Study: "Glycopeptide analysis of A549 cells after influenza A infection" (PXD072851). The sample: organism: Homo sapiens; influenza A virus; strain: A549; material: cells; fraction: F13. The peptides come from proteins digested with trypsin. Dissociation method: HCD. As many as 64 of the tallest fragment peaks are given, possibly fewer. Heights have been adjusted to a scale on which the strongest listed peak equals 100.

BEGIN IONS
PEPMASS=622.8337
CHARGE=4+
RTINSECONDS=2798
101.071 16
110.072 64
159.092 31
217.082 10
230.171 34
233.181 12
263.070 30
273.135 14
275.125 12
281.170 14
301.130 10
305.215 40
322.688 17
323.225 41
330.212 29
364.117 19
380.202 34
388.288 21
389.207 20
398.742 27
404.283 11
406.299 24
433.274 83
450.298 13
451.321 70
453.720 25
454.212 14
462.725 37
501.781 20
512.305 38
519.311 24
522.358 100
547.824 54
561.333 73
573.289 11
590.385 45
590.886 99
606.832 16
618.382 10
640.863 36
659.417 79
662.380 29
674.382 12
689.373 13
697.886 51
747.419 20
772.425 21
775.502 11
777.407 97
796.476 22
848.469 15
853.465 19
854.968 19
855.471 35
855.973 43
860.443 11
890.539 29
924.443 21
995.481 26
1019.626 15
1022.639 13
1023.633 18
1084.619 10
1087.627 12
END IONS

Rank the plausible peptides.
(+304.21)-QQTDM(+15.99)AVNWAGGLHHAK(+304.21)
Probability: 99%

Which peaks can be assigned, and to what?
ion	m/z
y2	522.358
b4	777.407
b1	433.274
y3	659.417
b2	561.333
y1	451.321
immonium H	110.072
y8²⁺	547.824
y10²⁺	697.886
cleaved tag	305.215
y7²⁺	512.305
y9²⁺	640.863
immonium W	159.092
internal-DM(+15.99)	263.070
b3	662.380
y3²⁺	330.212
y4²⁺	398.742
b6	995.481
y4	796.476
b5	924.443
y11²⁺	747.419
internal-TDM(+15.99)	364.117
immonium Q	101.071
precursor-CH4SO⁴⁺	606.832
internal-NW-CO	273.135
y10-NH3²⁺	689.373
internal-HH	275.125
b5-CH4SO	860.443
internal-NW	301.130
internal-TD	217.082

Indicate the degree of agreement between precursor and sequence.
The calculated value is m/z 622.8307, and the resulting error is +4.8 ppm.

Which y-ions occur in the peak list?
y1, y2, y3, y4, y7, y8, y9, y10 and y11.